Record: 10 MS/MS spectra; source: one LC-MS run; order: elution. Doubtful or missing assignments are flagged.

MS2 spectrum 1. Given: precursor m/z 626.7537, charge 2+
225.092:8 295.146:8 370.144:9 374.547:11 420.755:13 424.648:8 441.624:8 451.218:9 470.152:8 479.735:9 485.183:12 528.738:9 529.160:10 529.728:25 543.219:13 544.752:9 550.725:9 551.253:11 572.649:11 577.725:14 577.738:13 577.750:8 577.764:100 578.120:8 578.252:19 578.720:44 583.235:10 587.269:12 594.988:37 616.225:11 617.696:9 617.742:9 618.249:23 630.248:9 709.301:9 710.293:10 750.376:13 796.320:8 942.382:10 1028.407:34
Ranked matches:
- SHSGSSSPS(+79.97)PSR 70%
- SHSGSSSPSPS(+79.97)R 15%
Protein: Serine/arginine repetitive matrix protein 2 (SRRM2, Q9UQ35)
Residues: 929-940
What each peak is (best match):
225.092 8 unassigned
295.146 8 unassigned
370.144 9 unassigned
374.547 11 unassigned
420.755 13 unassigned
424.648 8 unassigned
441.624 8 unassigned
451.218 9 unassigned
470.152 8 unassigned
479.735 9 unassigned
485.183 12 unassigned
528.738 9 unassigned
529.160 10 unassigned
529.728 25 unassigned
543.219 13 b6
544.752 9 unassigned
550.725 9 unassigned
551.253 11 unassigned
572.649 11 unassigned
577.725 14 unassigned
577.738 13 unassigned
577.750 8 unassigned
577.764 100 prec-98^2+
578.120 8 unassigned
578.252 19 unassigned
578.720 44 unassigned
583.235 10 y11^2+
587.269 12 unassigned
594.988 37 unassigned
616.225 11 unassigned
617.696 9 unassigned
617.742 9 prec-18^2+
618.249 23 prec-17^2+
630.248 9 b7
709.301 9 b8-18
710.293 10 y6
750.376 13 unassigned
796.320 8 b9-98
942.382 10 unassigned
1028.407 34 y10

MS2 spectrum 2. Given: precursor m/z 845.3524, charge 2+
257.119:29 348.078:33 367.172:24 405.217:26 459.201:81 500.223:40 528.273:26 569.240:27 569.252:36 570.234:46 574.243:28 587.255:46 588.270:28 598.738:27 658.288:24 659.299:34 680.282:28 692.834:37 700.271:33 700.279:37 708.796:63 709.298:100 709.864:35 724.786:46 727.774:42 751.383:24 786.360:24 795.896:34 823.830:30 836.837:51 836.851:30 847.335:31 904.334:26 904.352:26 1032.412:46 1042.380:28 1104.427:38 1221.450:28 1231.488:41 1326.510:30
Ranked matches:
- SWGQQAQEY(+79.97)QEQK 99%
Molecular formula: C69H101N20O28P
Protein: F-actin-uncapping protein LRRC16A (CARMIL1, Q5VZK9)
Residues: 1331-1343
What each peak is:
257.119 29 unassigned
348.078 33 unassigned
367.172 24 unassigned
405.217 26 unassigned
459.201 81 b4
500.223 40 unassigned
528.273 26 unassigned
569.240 27 unassigned
569.252 36 b5-18
570.234 46 b5-17
574.243 28 unassigned
587.255 46 b5
588.270 28 unassigned
598.738 27 unassigned
658.288 24 b6
659.299 34 unassigned
680.282 28 y10^2+
692.834 37 unassigned
700.271 33 unassigned
700.279 37 y11-17^2+
708.796 63 y11^2+
709.298 100 y11^2+ isotope
709.864 35 unassigned
724.786 46 unassigned
727.774 42 unassigned
751.383 24 unassigned
786.360 24 b7
795.896 34 unassigned
823.830 30 unassigned
836.837 51 prec-17^2+
836.851 30 unassigned
847.335 31 unassigned
904.334 26 unassigned
904.352 26 y6
1032.412 46 y7
1042.380 28 unassigned
1104.427 38 unassigned
1221.450 28 unassigned
1231.488 41 y9
1326.510 30 unassigned

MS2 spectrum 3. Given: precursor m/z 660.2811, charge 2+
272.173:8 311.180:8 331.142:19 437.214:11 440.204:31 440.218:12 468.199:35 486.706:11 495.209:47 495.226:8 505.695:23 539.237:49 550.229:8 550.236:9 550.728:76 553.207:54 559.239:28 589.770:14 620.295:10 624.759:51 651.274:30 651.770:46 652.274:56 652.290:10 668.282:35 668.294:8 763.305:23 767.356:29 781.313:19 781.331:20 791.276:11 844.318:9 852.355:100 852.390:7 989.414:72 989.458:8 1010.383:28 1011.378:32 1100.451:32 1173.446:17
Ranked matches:
- AMQHAEVY(+79.97)YK 98%
Molecular formula: C56H83N14O19PS
Protein: Protein PBDC1 (PBDC1, Q9BVG4)
Residues: 43-52
What each peak is:
272.173 8 unassigned
311.180 8 unassigned
331.142 19 b3
437.214 11 int(HAEV)
440.204 31 a4
440.218 12 unassigned
468.199 35 b4
486.706 11 unassigned
495.209 47 y7^2+
495.226 8 unassigned
505.695 23 b8^2+
539.237 49 b5
550.229 8 unassigned
550.236 9 y8-18^2+
550.728 76 y8-17^2+
553.207 54 y3
559.239 28 y8^2+
589.770 14 unassigned
620.295 10 unassigned
624.759 51 y9^2+
651.274 30 prec-18^2+
651.770 46 prec-17^2+
652.274 56 y4
652.290 10 unassigned
668.282 35 b6
668.294 8 unassigned
763.305 23 y5-18
767.356 29 b7
781.313 19 y5
781.331 20 unassigned
791.276 11 unassigned
844.318 9 unassigned
852.355 100 y6
852.390 7 unassigned
989.414 72 y7
989.458 8 unassigned
1010.383 28 b8
1011.378 32 b8 isotope
1100.451 32 y8-17
1173.446 17 b9

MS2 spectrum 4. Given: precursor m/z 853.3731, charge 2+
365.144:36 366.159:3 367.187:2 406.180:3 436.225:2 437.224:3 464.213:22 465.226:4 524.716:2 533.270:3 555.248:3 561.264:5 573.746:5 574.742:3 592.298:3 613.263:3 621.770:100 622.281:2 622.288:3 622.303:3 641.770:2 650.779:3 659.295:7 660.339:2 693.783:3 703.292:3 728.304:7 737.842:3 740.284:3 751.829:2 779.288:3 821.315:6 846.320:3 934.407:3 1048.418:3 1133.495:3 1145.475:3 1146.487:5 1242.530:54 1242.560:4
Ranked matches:
- SNYVPPPETY(+79.97)TTEK 80%
What each peak is:
365.144 36 b3
366.159 3 unassigned
367.187 2 unassigned
406.180 3 unassigned
436.225 2 unassigned
437.224 3 unassigned
464.213 22 b4
465.226 4 unassigned
524.716 2 y8^2+
533.270 3 a5
555.248 3 unassigned
561.264 5 b5
573.746 5 unassigned
574.742 3 unassigned
592.298 3 unassigned
613.263 3 y10-17^2+
621.770 100 y10^2+
622.281 2 unassigned
622.288 3 unassigned
622.303 3 unassigned
641.770 2 unassigned
650.779 3 unassigned
659.295 7 unassigned
660.339 2 unassigned
693.783 3 unassigned
703.292 3 unassigned
728.304 7 unassigned
737.842 3 unassigned
740.284 3 unassigned
751.829 2 unassigned
779.288 3 unassigned
821.315 6 unassigned
846.320 3 unassigned
934.407 3 unassigned
1048.418 3 y8
1133.495 3 unassigned
1145.475 3 y9
1146.487 5 unassigned
1242.530 54 y10
1242.560 4 unassigned

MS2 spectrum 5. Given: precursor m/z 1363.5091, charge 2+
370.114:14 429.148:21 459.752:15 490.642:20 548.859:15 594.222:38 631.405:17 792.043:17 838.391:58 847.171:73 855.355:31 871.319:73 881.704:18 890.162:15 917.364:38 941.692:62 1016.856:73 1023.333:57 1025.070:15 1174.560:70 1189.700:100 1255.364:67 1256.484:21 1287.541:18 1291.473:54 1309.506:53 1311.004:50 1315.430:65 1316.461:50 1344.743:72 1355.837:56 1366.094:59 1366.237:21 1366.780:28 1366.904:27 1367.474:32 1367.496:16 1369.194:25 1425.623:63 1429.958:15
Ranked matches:
- GSYGGGDGGYNGFGGDGGNYGGGPGYSS(+79.97)R 25%
- GSYGGGDGGYNGFGGDGGNYGGGPGYS(+79.97)SR 25%
What each peak is (best match):
370.114 14 unassigned
429.148 21 y3
459.752 15 unassigned
490.642 20 unassigned
548.859 15 unassigned
594.222 38 b7
631.405 17 unassigned
792.043 17 unassigned
838.391 58 unassigned
847.171 73 unassigned
855.355 31 unassigned
871.319 73 b10
881.704 18 unassigned
890.162 15 unassigned
917.364 38 y9
941.692 62 unassigned
1016.856 73 unassigned
1023.333 57 unassigned
1025.070 15 unassigned
1174.560 70 unassigned
1189.700 100 unassigned
1255.364 67 unassigned
1256.484 21 unassigned
1287.541 18 unassigned
1291.473 54 y27^2+
1309.506 53 unassigned
1311.004 50 unassigned
1315.430 65 unassigned
1316.461 50 unassigned
1344.743 72 unassigned
1355.837 56 unassigned
1366.094 59 unassigned
1366.237 21 unassigned
1366.780 28 unassigned
1366.904 27 unassigned
1367.474 32 unassigned
1367.496 16 unassigned
1369.194 25 unassigned
1425.623 63 unassigned
1429.958 15 unassigned

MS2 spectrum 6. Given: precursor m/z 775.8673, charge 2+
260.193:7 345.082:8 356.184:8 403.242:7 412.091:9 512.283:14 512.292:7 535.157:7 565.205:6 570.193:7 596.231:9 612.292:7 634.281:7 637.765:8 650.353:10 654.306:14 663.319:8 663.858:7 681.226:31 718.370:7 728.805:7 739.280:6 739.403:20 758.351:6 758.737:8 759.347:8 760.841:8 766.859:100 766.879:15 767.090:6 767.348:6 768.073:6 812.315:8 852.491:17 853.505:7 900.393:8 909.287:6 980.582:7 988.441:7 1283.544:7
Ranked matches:
- EPTY(+79.97)QLNIHDIK 85%
- EPT(+79.97)YQLNIHDIK 5%
Molecular formula: C66H104N17O24P
Protein: E3 ubiquitin-protein ligase UBR4 (UBR4, Q5T4S7)
Residues: 4951-4962
What each peak is (best match):
260.193 7 y2
345.082 8 int(TY(+79.97))
356.184 8 unassigned
403.242 7 unassigned
412.091 9 unassigned
512.283 14 y4
512.292 7 unassigned
535.157 7 unassigned
565.205 6 unassigned
570.193 7 int(PTY(+79.97)Q)
596.231 9 unassigned
612.292 7 y9^2+
634.281 7 unassigned
637.765 8 b10-17^2+
650.353 10 unassigned
654.306 14 y10-17^2+
663.319 8 unassigned
663.858 7 unassigned
681.226 31 b5-18
718.370 7 unassigned
728.805 7 unassigned
739.280 6 unassigned
739.403 20 y6
758.351 6 unassigned
758.737 8 unassigned
759.347 8 unassigned
760.841 8 unassigned
766.859 100 prec-18^2+
766.879 15 unassigned
767.090 6 unassigned
767.348 6 prec-17^2+
768.073 6 unassigned
812.315 8 b6
852.491 17 y7
853.505 7 unassigned
900.393 8 unassigned
909.287 6 unassigned
980.582 7 unassigned
988.441 7 unassigned
1283.544 7 unassigned

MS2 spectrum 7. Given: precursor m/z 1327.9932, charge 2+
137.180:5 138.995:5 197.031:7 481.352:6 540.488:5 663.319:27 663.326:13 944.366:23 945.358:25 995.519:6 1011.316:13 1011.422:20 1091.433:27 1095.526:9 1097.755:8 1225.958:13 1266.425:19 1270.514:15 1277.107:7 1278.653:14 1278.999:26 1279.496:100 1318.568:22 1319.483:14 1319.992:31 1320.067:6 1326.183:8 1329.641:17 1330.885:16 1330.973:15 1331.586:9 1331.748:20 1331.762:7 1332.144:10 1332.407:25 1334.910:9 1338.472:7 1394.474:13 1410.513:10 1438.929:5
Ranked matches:
- GFGDGYNGY(+79.97)GGGPGGGNFGGS(+79.97)PGYGGGR 35%
- GFGDGY(+79.97)NGYGGGPGGGNFGGS(+79.97)PGYGGGR 15%
What each peak is (best match):
137.180 5 unassigned
138.995 5 unassigned
197.031 7 unassigned
481.352 6 unassigned
540.488 5 unassigned
663.319 27 y7
663.326 13 unassigned
944.366 23 y10
945.358 25 unassigned
995.519 6 unassigned
1011.316 13 b9
1011.422 20 unassigned
1091.433 27 y11
1095.526 9 unassigned
1097.755 8 unassigned
1225.958 13 y26^2+
1266.425 19 unassigned
1270.514 15 unassigned
1277.107 7 unassigned
1278.653 14 unassigned
1278.999 26 prec-98^2+
1279.496 100 unassigned
1318.568 22 unassigned
1319.483 14 prec-17^2+
1319.992 31 prec-17^2+ isotope
1320.067 6 unassigned
1326.183 8 unassigned
1329.641 17 unassigned
1330.885 16 unassigned
1330.973 15 unassigned
1331.586 9 unassigned
1331.748 20 unassigned
1331.762 7 unassigned
1332.144 10 unassigned
1332.407 25 unassigned
1334.910 9 unassigned
1338.472 7 unassigned
1394.474 13 unassigned
1410.513 10 unassigned
1438.929 5 unassigned

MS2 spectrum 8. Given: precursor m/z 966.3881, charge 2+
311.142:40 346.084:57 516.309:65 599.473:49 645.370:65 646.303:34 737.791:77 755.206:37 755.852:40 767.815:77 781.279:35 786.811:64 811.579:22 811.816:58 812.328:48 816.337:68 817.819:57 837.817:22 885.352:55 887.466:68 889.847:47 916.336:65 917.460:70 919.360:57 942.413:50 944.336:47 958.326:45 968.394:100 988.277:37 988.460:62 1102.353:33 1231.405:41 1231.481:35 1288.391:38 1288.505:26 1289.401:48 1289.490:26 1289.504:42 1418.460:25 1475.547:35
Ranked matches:
- YFFGEGY(+79.97)TY(+79.97)GAQLQK 98%
Molecular formula: C85H116N18O30P2
Protein: RNA demethylase ALKBH5 (ALKBH5, Q6P6C2)
Residues: 133-147
What each peak is:
311.142 40 b2
346.084 57 unassigned
516.309 65 y4
599.473 49 unassigned
645.370 65 unassigned
646.303 34 unassigned
737.791 77 y12^2+
755.206 37 unassigned
755.852 40 unassigned
767.815 77 unassigned
781.279 35 unassigned
786.811 64 unassigned
811.579 22 unassigned
811.816 58 unassigned
812.328 48 unassigned
816.337 68 unassigned
817.819 57 unassigned
837.817 22 unassigned
885.352 55 unassigned
887.466 68 unassigned
889.847 47 unassigned
916.336 65 a7
917.460 70 unassigned
919.360 57 unassigned
942.413 50 unassigned
944.336 47 b7
958.326 45 unassigned
968.394 100 unassigned
988.277 37 unassigned
988.460 62 y8
1102.353 33 unassigned
1231.405 41 unassigned
1231.481 35 y9
1288.391 38 b9
1288.505 26 y10
1289.401 48 b9 isotope
1289.490 26 unassigned
1289.504 42 unassigned
1418.460 25 unassigned
1475.547 35 unassigned

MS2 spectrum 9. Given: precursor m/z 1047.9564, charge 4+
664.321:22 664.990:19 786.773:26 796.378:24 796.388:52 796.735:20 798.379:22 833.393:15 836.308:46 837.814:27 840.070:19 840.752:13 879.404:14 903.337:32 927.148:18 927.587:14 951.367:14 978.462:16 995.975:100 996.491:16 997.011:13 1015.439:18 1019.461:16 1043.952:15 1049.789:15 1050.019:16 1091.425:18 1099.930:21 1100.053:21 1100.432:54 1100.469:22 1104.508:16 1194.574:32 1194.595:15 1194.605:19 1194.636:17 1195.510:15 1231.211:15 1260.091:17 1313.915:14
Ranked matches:
- HDSS(+79.97)APDPAPDSADEVMPEAVPEVASEPGLESASHPNVDR 35%
- HDS(+79.97)SAPDPAPDSADEVMPEAVPEVASEPGLESASHPNVDR 20%
What each peak is (best match):
664.321 22 y19^3+
664.990 19 unassigned
786.773 26 b15^2+
796.378 24 unassigned
796.388 52 y23^3+
796.735 20 unassigned
798.379 22 unassigned
833.393 15 y16^2+
836.308 46 b16^2+
837.814 27 unassigned
840.070 19 y24^3+
840.752 13 unassigned
879.404 14 unassigned
903.337 32 unassigned
927.148 18 unassigned
927.587 14 unassigned
951.367 14 unassigned
978.462 16 unassigned
995.975 100 y19^2+
996.491 16 unassigned
997.011 13 unassigned
1015.439 18 unassigned
1019.461 16 unassigned
1043.952 15 unassigned
1049.789 15 unassigned
1050.019 16 unassigned
1091.425 18 unassigned
1099.930 21 b21^2+
1100.053 21 unassigned
1100.432 54 b21^2+ isotope
1100.469 22 unassigned
1104.508 16 unassigned
1194.574 32 unassigned
1194.595 15 unassigned
1194.605 19 unassigned
1194.636 17 unassigned
1195.510 15 unassigned
1231.211 15 unassigned
1260.091 17 unassigned
1313.915 14 unassigned

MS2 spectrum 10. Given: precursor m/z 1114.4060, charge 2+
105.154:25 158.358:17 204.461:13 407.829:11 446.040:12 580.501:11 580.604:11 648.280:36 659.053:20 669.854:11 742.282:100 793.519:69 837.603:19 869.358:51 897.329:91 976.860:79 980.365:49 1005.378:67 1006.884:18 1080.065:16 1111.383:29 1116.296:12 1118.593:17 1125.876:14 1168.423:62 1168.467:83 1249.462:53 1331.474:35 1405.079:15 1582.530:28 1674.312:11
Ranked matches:
- SMGYDDLDYGMMSDY(+79.97)GTAR 90%
Molecular formula: C89H131N22O37PS3
Protein: Catenin delta-1 (CTNND1, O60716)
Residues: 288-306
What each peak is:
105.154 25 unassigned
158.358 17 unassigned
204.461 13 unassigned
407.829 11 unassigned
446.040 12 unassigned
580.501 11 unassigned
580.604 11 unassigned
648.280 36 unassigned
659.053 20 unassigned
669.854 11 unassigned
742.282 100 unassigned
793.519 69 unassigned
837.603 19 unassigned
869.358 51 unassigned
897.329 91 b8
976.860 79 y16^2+
980.365 49 y8
1005.378 67 y17^2+
1006.884 18 unassigned
1080.065 16 unassigned
1111.383 29 y9
1116.296 12 unassigned
1118.593 17 unassigned
1125.876 14 unassigned
1168.423 62 y10
1168.467 83 unassigned
1249.462 53 unassigned
1331.474 35 y11
1405.079 15 unassigned
1582.530 28 unassigned
1674.312 11 unassigned

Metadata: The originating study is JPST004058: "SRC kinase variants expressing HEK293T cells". This sample is of Homo sapiens origin. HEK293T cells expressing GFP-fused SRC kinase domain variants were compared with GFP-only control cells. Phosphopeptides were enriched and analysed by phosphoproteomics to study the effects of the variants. The sample: strain: HEK293T; material: cell lysate; extract: TiO2 phosphopeptide enrichment. Proteins were cut into peptides with trypsin.